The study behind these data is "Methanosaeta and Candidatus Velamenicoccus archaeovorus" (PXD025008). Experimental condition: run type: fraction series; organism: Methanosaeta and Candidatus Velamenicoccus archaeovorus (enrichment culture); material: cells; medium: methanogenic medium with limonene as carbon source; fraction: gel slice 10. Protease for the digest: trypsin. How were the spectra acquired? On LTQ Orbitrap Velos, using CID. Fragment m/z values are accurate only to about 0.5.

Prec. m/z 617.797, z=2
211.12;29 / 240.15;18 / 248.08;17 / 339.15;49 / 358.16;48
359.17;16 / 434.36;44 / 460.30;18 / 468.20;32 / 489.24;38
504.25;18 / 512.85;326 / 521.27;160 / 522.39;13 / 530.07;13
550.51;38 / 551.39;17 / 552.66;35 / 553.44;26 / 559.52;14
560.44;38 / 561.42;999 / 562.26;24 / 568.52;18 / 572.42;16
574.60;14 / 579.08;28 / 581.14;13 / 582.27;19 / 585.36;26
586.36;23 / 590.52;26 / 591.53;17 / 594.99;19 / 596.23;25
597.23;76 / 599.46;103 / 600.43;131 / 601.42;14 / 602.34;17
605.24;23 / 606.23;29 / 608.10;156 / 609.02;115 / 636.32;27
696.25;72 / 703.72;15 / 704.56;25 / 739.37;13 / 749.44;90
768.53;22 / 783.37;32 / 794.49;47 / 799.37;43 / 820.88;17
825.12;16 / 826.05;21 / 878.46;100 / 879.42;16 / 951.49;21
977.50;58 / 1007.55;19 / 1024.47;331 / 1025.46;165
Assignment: IPPQYTC(pam)EGR
Reliability: 90%
Mods: propionamide on C7
Bond coverage: 4 of 9
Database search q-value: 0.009
Neutral mass: 1233.579 Da
Assignments:
636.32 y5
799.37 y6
1024.47 y8
512.85 y8²⁺
561.42 y9²⁺
211.12 b2
599.46 b5
1025.46 y8+i